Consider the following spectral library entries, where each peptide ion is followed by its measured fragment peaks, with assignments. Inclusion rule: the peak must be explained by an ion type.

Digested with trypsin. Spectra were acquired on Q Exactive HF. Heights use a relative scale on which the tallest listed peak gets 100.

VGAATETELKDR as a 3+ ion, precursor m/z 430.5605
155.081 30 int. AT-H2O
157.097 46 b2
173.092 10 int. AT
175.119 73 y1
200.103 15 int. GAA
203.102 9 int. TE-CO
213.086 7 int. TE-H2O
228.135 8 b3
231.096 15 int. TE
290.147 8 y2
301.151 8 int. GAAT
381.211 27 y6 2+
418.239 31 y3
496.256 26 y8 2+
531.323 49 y4
531.775 33 y9 2+
660.362 42 y5
761.415 100 y6
890.455 55 y7
991.499 42 y8
P(correct): 0.99

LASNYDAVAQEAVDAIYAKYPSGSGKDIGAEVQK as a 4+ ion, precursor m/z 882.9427
157.133 39 a2
171.113 17 int. AV
185.128 59 b2
187.072 16 int. DA
200.102 42 int. AQ
200.140 12 int. AK
202.082 37 int. SN
258.107 21 int. QE
258.143 20 y2-NH3
272.160 13 b3
275.172 17 y2
278.114 12 int. NY
279.095 20 int. YD
286.139 41 int. DAV
300.156 16 int. EAV
329.145 43 int. AQE
350.134 21 int. YDA
357.176 25 int. EVQ
363.202 13 int. YAK
365.146 18 int. SNY
374.240 15 y3
464.179 17 int. NYDA
526.266 19 int. YAKY
549.267 19 b5
631.340 31 y6
647.269 14 b6-NH3
686.858 40 y14 2+
744.423 33 y7
768.383 21 y15 2+
832.437 15 y16 2+
834.404 19 b8
859.443 22 y8
867.954 14 y17 2+
899.123 13 y26 3+
949.485 41 y18 2+
1041.545 18 y20 2+
1099.056 36 y21 2+
1099.563 55 y21 2+ iso1
1148.608 27 y22 2+
1184.111 28 y23 2+
1248.642 31 y24 2+
1348.181 24 y26 2+
1372.700 100 y14
1535.756 38 y15
1663.856 13 y16
P(correct): 0.99